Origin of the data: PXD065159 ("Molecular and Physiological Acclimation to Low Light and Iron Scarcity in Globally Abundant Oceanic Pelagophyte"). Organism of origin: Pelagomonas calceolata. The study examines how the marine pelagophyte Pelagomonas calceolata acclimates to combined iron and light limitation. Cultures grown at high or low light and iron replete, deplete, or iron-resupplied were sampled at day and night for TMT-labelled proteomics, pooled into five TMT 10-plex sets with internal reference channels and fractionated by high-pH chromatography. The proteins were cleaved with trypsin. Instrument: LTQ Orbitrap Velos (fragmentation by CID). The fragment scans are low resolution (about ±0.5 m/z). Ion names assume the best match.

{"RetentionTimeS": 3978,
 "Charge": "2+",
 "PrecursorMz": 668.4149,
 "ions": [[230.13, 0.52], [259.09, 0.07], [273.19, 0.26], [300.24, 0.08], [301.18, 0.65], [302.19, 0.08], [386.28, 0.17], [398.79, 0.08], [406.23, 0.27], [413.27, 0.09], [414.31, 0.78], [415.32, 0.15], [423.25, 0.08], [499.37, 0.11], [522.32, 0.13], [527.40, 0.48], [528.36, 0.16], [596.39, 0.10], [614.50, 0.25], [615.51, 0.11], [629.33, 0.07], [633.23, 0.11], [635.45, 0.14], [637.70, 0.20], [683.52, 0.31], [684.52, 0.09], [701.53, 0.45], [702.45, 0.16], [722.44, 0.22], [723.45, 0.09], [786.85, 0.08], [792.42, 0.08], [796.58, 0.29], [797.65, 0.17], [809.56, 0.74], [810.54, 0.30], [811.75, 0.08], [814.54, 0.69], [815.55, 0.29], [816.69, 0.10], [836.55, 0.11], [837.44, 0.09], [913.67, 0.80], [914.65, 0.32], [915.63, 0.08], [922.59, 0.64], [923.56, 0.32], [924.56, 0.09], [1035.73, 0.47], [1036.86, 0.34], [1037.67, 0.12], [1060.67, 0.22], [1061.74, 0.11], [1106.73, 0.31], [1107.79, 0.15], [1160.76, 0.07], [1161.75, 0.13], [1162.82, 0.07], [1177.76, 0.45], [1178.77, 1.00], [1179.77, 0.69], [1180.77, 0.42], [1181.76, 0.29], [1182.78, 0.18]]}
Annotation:
m/z 423.25: y3 +FTR
m/z 522.32: y4 +V
m/z 635.45: y5 +L
m/z 722.44: y6 +S
m/z 809.56: y7 +S
m/z 922.59: y8 +L
m/z 1035.73: y9 +L
m/z 301.18: b1 +[TMT6plex]-A
m/z 414.31: b2 +L
m/z 527.40: b3 +L
m/z 614.50: b4 +S
m/z 701.53: b5 +S
m/z 814.54: b6 +L
m/z 913.67: b7 +V
m/z 1060.67: b8 +F
m/z 1161.75: b9 +T
m/z 259.09: y2-NH3
m/z 406.23: y3-NH3
m/z 596.39: b4-H2O
m/z 683.52: b5-H2O
m/z 796.58: b6-H2O
m/z 273.19: a1
m/z 386.28: a2
m/z 499.37: a3
m/z 415.32: b2 isotope
m/z 528.36: b3 isotope
m/z 615.51: b4 isotope
m/z 684.52: b5-H2O isotope
m/z 702.45: b5 isotope
m/z 723.45: y6 isotope
m/z 797.65: b6-H2O isotope
m/z 810.54: y7 isotope
m/z 815.55: b6 isotope
m/z 914.65: b7 isotope
m/z 923.56: y8 isotope
m/z 1036.86: y9 isotope
m/z 1061.74: b8 isotope
m/z 1162.82: b9 isotope
Ranked matches:
1) [TMT6plex]-ALLSSLVFTR: 0.99
Modified residues: a TMT 6/10/11-plex tag on the N-terminus; Elemental formula: C59[13C]4H107N14[15N]O16; Theoretical neutral mass: 1334.8125 Da; Mass error: +2.1 ppm; Bond coverage: 9 of 9; Measured neutral mass: 1334.815 Da